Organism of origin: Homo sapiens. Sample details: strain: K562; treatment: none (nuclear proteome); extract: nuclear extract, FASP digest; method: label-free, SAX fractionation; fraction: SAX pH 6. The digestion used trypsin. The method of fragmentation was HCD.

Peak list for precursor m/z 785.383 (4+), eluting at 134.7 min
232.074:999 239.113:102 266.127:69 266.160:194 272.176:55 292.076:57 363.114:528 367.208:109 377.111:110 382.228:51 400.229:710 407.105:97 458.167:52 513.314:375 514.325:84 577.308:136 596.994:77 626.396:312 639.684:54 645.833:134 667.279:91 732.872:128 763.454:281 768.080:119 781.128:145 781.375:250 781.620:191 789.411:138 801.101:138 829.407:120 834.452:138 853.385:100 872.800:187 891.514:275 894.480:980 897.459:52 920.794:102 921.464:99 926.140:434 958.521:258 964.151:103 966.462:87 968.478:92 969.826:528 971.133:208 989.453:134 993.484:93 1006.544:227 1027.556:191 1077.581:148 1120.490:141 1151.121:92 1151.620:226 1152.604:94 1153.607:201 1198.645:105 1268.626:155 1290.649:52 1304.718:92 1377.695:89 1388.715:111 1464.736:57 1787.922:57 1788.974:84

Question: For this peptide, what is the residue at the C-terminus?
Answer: Arginine (R).

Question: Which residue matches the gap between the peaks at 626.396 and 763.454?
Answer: Gap: 137.058 | Match: histidine (H) | Residue mass: 137.059

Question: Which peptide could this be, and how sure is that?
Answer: C(cam)AMC(cam)DTVFTHKPLLSSHFDQHLLPQR, probability 99%

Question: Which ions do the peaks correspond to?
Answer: {"b2+": 232.07, "internal TH": 239.11, "internal HK": 266.16, "internal MC(cam)": 292.08, "b3+": 363.11, "internal THK": 367.21, "internal C(cam)DT": 377.11, "y6++": 382.23, "y3+": 400.23, "internal MC(cam)D": 407.11, "y4+": 513.31, "y9++": 577.31, "y5+": 626.40, "y10++": 645.83, "b11-H2O++": 667.28, "y12++": 732.87, "y6+": 763.45, "precursor-NH3++++": 781.13, "precursor-NH3++++ iso1": 781.38, "precursor-NH3++++ iso2": 781.62, "y13++": 789.41, "y21+++": 834.45, "y22+++": 872.80, "y7+": 891.51, "y15++": 894.48, "y23+++": 926.14, "y16++": 958.52, "y24+++": 969.83, "y25+++": 993.48, "y8+": 1006.54, "y18++": 1077.58, "y19++": 1151.12, "y19++ iso1": 1151.62, "y9+": 1153.61, "y10+": 1290.65, "y11+": 1377.70, "y23++": 1388.72, "y12+": 1464.74, "y15+": 1787.92}

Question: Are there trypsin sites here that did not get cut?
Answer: Missed cleavages: none.

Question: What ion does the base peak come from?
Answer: Ion: b2+. m/z: 232.074. Corresponds to the first 2 residues (CA), charge 1+.

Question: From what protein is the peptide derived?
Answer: Zinc finger protein 687 (ZNF687, Q8N1G0), residues 829 to 854.

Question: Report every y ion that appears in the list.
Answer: y3, y4, y5, y6, y7, y8, y9, y10, y11, y12, y13, y15, y16, y18, y19, y21, y22, y23, y24 and y25.